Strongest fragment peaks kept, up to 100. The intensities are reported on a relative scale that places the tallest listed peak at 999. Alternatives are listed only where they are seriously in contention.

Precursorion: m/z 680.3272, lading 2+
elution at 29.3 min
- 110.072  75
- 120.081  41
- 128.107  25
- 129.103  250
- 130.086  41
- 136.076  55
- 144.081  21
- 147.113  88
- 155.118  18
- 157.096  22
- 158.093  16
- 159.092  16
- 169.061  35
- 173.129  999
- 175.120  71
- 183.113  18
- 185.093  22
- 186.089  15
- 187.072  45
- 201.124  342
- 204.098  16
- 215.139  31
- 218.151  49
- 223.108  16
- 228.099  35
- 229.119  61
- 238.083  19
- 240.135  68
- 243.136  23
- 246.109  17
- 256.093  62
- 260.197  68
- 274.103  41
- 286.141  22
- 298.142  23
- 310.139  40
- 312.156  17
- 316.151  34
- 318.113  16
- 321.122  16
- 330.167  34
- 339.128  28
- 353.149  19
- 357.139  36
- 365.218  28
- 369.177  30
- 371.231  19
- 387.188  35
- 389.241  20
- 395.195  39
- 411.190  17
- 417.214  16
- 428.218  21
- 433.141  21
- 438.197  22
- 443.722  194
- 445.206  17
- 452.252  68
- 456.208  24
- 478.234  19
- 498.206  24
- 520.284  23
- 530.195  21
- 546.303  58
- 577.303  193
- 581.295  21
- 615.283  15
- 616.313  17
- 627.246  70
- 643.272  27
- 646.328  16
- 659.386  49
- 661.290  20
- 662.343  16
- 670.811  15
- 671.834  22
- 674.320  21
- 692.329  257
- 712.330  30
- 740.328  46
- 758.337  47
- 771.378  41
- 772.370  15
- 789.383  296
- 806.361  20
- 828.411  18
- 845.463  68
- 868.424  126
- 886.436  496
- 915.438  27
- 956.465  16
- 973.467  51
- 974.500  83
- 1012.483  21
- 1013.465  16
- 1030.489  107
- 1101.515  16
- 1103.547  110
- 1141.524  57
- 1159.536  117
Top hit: TVEGSPPDGMELK
Est. probability: 99%
PTMs: none | Molecular formula: C57H94N14O22S | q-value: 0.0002 | Measured neutral mass: 1358.640 Da
Labelled peaks:
a2 173.129
y8 886.436
b2 201.124
y7 789.383
y6 692.329
y1-18 129.103
y8^2 443.722
y5 577.303
y8-18 868.424
y11 1159.536
y10 1030.489
y1 147.113
int. PPDGME 627.246
y2 260.197
int. EGS-18 256.093
int. VE 229.119
y11-18 1141.524
y9 973.467
int. EG 187.072
y1-17 130.086
y7-18 771.378
int. EGS 274.103
int. PPD 310.139
y7^2 395.195
b4 387.188
int. EG-18 169.061
b3 330.167
int. EL-28 215.139
b4-18 369.177
b5-18 456.208
int. PPDGM 498.206
y4 520.284
int. EL 243.136
int. SP-28 157.096
int. VEG 286.141
int. SP 185.093
y6-18 674.320
int. DGME 433.141
y10-18 1012.483
int. PDGME 530.195
y3 389.241
y3-18 371.231
y9-18^2 478.234
b2-18 183.113
b3-18 312.156
int. GME 318.113
y10-17 1013.465

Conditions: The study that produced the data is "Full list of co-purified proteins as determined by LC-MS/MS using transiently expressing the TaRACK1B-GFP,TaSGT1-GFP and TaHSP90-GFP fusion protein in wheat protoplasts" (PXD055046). Sample: Triticum aestivum. Protoplasts harvested 16 h after transfection, lysed, immunoprecipitated on beads, glycine elution; SDS lysis, overnight trypsin digestion, C18 desalting; nanoLC (Easy nLC) Q Exactive LC-MS/MS, data-dependent acquisition. The sample: material: protoplasts; genotype: transient expression of TaSGT1-GFP; treatment: bait TaSGT1-GFP; time: 16 h after transfection; extract: immunoprecipitation eluate. Proteolytic enzyme: trypsin. Precursors were fragmented using HCD.